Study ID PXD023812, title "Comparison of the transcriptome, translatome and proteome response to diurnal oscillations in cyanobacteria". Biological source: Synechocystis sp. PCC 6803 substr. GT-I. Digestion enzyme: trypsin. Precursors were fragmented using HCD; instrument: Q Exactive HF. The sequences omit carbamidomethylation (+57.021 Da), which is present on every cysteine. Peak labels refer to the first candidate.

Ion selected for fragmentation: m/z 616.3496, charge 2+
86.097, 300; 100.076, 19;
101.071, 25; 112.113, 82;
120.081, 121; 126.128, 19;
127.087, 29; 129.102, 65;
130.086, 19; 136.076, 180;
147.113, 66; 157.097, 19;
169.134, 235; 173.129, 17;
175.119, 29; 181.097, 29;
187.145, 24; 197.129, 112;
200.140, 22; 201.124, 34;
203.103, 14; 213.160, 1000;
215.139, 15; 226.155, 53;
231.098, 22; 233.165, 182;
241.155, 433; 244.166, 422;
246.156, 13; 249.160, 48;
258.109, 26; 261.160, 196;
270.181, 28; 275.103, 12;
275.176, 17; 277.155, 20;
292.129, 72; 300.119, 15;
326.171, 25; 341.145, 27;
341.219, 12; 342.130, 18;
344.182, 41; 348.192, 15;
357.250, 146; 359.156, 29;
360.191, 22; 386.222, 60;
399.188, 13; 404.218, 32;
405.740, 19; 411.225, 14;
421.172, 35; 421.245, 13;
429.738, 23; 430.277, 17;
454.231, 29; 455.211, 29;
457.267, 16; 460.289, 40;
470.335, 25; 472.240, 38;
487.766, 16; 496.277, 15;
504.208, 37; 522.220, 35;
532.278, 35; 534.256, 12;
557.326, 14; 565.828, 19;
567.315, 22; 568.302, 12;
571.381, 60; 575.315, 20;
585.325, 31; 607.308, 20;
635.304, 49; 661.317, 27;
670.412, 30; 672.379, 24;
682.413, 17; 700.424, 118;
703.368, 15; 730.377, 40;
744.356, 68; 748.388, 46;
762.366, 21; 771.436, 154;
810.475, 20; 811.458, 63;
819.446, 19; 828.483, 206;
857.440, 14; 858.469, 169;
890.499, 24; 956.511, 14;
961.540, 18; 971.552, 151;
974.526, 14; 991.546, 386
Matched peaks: 147.11 [y1], 244.17 [y2], 357.25 [y3], 470.34 [y4], 571.38 [y5], 700.42 [y6], 828.48 [y7], 991.55 [y8], 496.28 [y8(2+)], 241.16 [b2], 404.22 [b3], 532.28 [b4], 661.32 [b5], 762.37 [b6], 129.10 [y1-H2O], 130.09 [y1-NH3], 226.16 [y2-H2O], 682.41 [y6-H2O], 810.48 [y7-H2O], 811.46 [y7-NH3], 405.74 [y7-H2O(2+)], 974.53 [y8-NH3], 487.77 [y8-NH3(2+)], 744.36 [b6-H2O], 857.44 [b7-H2O], 100.08 [a1], 213.16 [a2], 187.15 [internal-TI-CO], 197.13 [internal-TI-H2O], 203.10 [internal-ET-CO], 215.14 [internal-TI], 231.10 [internal-ET], 249.16 [internal-LY-CO], 258.11 [internal-QE], 277.16 [internal-LY], 292.13 [internal-YQ], 326.17 [internal-ETI-H2O], 341.15 [internal-QET-H2O], 344.18 [internal-ETI], 359.16 [internal-QET], 421.17 [internal-YQE], 457.27 [internal-ETIL], 472.24 [internal-QETI], 522.22 [internal-YQET], 534.26 [internal-LYQE], 86.10 [imm. L/I], 101.07 [imm. Q], 136.08 [imm. Y]
Proposed peptides:
* [Delta:H(2)C(2)]-TLYQETILPK | 0.65
* none of these | 0.35
Measured neutral mass: 1230.685 Da